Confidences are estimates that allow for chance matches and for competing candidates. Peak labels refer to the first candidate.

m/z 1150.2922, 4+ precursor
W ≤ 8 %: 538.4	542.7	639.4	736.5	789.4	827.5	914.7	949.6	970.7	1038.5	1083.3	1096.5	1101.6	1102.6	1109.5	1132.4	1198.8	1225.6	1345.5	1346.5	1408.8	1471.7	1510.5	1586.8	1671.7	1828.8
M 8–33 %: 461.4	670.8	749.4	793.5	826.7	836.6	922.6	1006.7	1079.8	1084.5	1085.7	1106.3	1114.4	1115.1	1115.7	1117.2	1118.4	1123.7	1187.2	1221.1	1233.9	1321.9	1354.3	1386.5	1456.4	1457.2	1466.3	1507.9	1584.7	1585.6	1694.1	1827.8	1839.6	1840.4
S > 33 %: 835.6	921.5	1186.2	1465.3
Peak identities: 461.4 (y6++ or b2-H2O), 538.4 (y2), 639.4 (y3), 670.8 (b9++), 749.4 (y4-H2O), 835.6 (y12++), 921.5 (y6), 922.6 (y6 isotope), 949.6 (y14++), 1006.7 (y15++), 1084.5 (y7), 1085.7 (y7 isotope), 1096.5 (b7), 1114.4 (y17++), 1186.2 (b19++), 1221.1 (y19++), 1225.6 (b8), 1321.9 (y21++), 1386.5 (y22++), 1456.4 (b24-H2O++), 1465.3 (b24++), 1471.7 (b10), 1507.9 (y25++), 1584.7 (b11), 1585.6 (b11 isotope), 1671.7 (b12), 1694.1 (b28++), 1827.8 (b14), 1828.8 (b14 isotope), 1839.6 (b30++)
Leading candidate: (+304.21)-SSDMDQQEDMISGVENSNVSENDIPFNVQYPGQTSK(+304.21) 90%
Modified residues: a TMTpro tag on the N-terminus and a TMTpro tag on K36
Formula: C180[13C]14H303N47[15N]4O73S2
Monoisotopic mass: 4597.1358 Da
Error: +0.9 ppm
Matched intensity: 64%
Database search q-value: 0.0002
Protein match: Nipped-B-like protein (NIPBL, Q6KC79)
Residues: 367-402
Organism: Homo sapiens

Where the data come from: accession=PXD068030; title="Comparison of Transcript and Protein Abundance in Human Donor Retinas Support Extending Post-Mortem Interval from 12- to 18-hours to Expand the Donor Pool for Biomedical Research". This sample is of Homo sapiens origin. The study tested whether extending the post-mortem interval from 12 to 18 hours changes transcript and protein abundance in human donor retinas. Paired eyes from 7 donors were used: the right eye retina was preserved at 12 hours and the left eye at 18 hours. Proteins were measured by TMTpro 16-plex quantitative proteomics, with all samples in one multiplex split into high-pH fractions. Sample details: material: retina (macular punch inferior to fovea); mixed in multiplex: post-mortem interval 12 h and 18 h, 7 donors; fraction: high pH fraction 21% acetonitrile. Enzymatic digestion was performed using trypsin. Instrument used: Orbitrap Eclipse. Fragmentation used: CID. The fragment scans are low resolution (about ±0.5 m/z).